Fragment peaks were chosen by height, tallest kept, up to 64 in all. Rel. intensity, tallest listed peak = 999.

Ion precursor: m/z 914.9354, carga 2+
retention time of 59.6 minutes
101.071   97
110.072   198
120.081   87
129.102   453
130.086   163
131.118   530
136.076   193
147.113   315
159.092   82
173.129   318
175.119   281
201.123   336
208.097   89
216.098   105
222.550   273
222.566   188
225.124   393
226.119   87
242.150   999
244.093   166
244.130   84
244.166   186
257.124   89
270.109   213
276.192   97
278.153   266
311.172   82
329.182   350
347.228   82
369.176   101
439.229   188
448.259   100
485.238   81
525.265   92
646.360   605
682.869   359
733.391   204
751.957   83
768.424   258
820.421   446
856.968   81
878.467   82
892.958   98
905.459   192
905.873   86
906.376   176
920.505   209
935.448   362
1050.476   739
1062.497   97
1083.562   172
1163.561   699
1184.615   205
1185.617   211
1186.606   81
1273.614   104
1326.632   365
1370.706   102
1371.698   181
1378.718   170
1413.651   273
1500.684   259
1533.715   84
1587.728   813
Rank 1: LQSSSYLDDSSPTGLMK
ID confidence: confident, 99%
Modified residues: none
Elemental formula: C77H125N19O30S
Calculated monoisotopic mass: 1827.8560 Da
Precursor error: +0.1 ppm
Explained intensity: 56%
Protein match: Basic helix-loop-helix ARNT-like protein 2 (BMAL2, Q8WYA1)
Species: Homo sapiens
Observed mass: 1827.856 Da
Order not shown by the fragments: L1-Q2, P12-T13, G14-L15
Peak identities:
- imm(Q), 101.07
- y1-H2O, 129.10
- y1-NH3, 130.09
- imm(Y), 136.08
- y1, 147.11
- int(QS), 216.10
- b2-NH3, 225.12
- b2, 242.15
- y2, 278.15
- b3-H2O, 311.17
- b3, 329.18
- y4, 448.26
- b5-H2O, 485.24
- y6, 646.36
- y7, 733.39
- y8, 820.42
- y9, 935.45
- y10, 1050.48
- y11, 1163.56
- y12, 1326.63
- y13, 1413.65
- y14, 1500.68
- b15-H2O, 1533.72
- y15, 1587.73

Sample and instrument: This sample is of Homo sapiens origin. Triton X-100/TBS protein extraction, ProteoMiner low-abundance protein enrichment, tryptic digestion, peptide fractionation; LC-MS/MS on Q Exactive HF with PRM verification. Conditions of this sample: material: bladder tissue; method: LC-MS/MS, Q Exactive HF. Digestion protease: trypsin. The technique used to fragment the peptides was HCD.